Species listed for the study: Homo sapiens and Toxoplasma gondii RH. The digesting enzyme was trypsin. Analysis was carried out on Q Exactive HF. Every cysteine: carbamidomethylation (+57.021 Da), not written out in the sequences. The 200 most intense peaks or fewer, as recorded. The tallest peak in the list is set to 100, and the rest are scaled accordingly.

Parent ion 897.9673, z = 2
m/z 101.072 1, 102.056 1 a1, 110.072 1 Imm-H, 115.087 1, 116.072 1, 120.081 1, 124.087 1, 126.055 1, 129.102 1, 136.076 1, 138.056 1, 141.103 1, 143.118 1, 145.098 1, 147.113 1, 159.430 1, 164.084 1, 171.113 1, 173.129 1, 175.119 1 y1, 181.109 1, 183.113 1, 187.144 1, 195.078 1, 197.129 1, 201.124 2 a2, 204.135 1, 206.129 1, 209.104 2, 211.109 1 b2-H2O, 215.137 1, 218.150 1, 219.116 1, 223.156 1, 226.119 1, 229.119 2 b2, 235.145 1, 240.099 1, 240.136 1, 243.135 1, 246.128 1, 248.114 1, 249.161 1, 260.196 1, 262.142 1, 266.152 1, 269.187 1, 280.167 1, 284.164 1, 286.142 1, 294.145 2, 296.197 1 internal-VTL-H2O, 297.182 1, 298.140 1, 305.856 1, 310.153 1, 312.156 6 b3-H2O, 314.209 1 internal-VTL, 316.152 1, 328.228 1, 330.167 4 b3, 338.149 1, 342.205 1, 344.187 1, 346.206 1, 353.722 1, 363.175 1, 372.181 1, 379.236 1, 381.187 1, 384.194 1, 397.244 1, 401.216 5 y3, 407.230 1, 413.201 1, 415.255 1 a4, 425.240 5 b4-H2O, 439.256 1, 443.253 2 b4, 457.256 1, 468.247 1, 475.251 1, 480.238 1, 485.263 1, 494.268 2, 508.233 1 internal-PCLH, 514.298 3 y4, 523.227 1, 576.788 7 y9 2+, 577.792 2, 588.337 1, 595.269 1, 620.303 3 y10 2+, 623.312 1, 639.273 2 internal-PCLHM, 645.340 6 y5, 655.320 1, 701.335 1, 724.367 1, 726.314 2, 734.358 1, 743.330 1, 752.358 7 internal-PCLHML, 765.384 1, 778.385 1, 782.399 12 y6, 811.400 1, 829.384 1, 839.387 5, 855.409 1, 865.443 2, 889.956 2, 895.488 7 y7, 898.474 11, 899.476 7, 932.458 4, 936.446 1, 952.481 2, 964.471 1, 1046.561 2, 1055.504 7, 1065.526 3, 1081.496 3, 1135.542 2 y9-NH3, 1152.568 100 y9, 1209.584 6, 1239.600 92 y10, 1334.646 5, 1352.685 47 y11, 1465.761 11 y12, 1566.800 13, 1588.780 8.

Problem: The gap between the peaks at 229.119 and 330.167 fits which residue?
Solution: The residue mass of threonine (T) is 101.048, which matches the gap of 101.048.

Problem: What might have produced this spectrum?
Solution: EVTLLSPCLHMLPER, probability 99%